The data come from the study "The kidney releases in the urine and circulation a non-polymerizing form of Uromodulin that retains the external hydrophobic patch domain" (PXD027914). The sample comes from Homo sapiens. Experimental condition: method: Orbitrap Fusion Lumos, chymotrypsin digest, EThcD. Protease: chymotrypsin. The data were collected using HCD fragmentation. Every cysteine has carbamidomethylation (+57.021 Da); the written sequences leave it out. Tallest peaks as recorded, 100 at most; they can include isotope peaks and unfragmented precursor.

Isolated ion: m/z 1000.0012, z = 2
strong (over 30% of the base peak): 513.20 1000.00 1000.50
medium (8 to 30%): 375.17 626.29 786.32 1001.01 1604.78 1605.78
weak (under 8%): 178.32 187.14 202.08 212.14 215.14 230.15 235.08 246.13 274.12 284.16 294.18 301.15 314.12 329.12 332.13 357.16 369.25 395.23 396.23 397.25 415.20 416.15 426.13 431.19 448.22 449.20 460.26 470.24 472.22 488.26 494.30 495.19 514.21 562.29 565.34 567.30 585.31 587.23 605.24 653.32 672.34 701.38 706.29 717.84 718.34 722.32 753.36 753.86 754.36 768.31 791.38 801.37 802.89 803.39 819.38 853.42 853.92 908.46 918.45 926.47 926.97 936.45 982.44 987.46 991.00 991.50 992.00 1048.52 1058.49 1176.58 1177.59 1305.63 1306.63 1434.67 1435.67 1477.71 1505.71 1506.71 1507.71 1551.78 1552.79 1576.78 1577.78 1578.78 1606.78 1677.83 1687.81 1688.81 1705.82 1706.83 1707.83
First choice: SNVFPRPSYQEEAVTKF - very strong
Chemical formula: C91H135N23O28; Precursor mass error: +1.6 ppm; Matched intensity: 47%; Protein: Tripeptidyl-peptidase 1 (TPP1, O14773); Location: 413-429; Protein's organism: Homo sapiens
Peak assignments: y2 (294.18); y3 (395.23); y4 (494.30); y5 (565.34); y13 (1551.78); b2 (202.08); b3 (301.15); b4 (448.22); b6 (701.38); b9 (1048.52); b10 (1176.58); b11 (1305.63); b11²⁺ (653.32); b12 (1434.67); b12²⁺ (717.84); b13 (1505.71); b13²⁺ (753.36); b14 (1604.78); b14²⁺ (802.89); b15 (1705.82); b15²⁺ (853.42); b4-NH3 (431.19); b15-H2O (1687.81); b16-H2O²⁺ (908.46); a13 (1477.71); a14 (1576.78); a15 (1677.83); precursor-H2O²⁺ (991.00); precursor-NH3²⁺ (991.50); precursor²⁺ (1000.00); y3 13C (396.23); b12²⁺ 13C (718.34); b13²⁺ 13C (753.86); b13²⁺ 13C2 (754.36); b14²⁺ 13C (803.39); b15²⁺ 13C (853.92); precursor-NH3²⁺ 13C (992.00); precursor²⁺ 13C (1000.50); precursor²⁺ 13C2 (1001.01); b10 13C (1177.59); b11 13C (1306.63); b12 13C (1435.67); b13 13C (1506.71); b13 13C2 (1507.71); y13 13C (1552.79); a14 13C (1577.78); a14 13C2 (1578.78); b14 13C (1605.78); b14 13C2 (1606.78); b15-H2O 13C (1688.81); b15 13C (1706.83); b15 13C2 (1707.83)